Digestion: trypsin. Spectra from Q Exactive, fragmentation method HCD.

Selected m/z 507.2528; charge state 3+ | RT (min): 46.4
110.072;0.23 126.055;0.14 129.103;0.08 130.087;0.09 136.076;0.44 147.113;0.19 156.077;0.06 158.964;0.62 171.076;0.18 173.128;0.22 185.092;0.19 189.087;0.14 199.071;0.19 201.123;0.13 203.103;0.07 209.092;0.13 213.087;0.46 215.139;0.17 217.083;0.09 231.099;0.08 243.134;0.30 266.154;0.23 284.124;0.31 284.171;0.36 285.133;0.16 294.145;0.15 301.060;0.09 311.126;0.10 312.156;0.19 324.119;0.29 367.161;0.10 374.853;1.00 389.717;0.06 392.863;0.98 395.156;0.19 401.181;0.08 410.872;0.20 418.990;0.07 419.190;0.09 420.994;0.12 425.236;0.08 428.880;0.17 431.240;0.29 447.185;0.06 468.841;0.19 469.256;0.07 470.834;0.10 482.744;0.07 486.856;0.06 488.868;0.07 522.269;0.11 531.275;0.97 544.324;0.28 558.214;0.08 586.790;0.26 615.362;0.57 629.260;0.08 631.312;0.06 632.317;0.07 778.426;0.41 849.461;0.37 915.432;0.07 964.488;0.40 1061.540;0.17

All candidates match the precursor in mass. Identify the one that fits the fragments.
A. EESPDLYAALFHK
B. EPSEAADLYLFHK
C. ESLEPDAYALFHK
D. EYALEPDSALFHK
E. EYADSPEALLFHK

Best fit: C
Count of matched b and y ions: 8 for A, 4 for B, 14 for C, 6 for D and 4 for E.

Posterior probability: 0.99
Assigned peaks:
y9(2+): 531.275
y5: 615.362
internal-PD: 213.087
imm. Y: 136.076
y6: 778.426
y8: 964.488
y7: 849.461
y2: 284.171
internal-PDA: 284.124
internal-LE: 243.134
y3: 431.240
y4: 544.324
y10-18(2+): 586.790
imm. H: 110.072
internal-SL-28: 173.128
internal-PD-28: 185.092
b2-18: 199.071
y1: 147.113
b3-18: 312.156
internal-LE-28: 215.139
y9: 1061.540
internal-FH: 285.133
a2: 189.087
internal-SL: 201.123
y9-18(2+): 522.269
b2: 217.083
y1-17: 130.087
y7(2+): 425.236
y1-18: 129.103
internal-ALFH: 469.256
y8(2+): 482.744
internal-PDAY: 447.185
y6(2+): 389.717
internal-PDAYAL: 631.312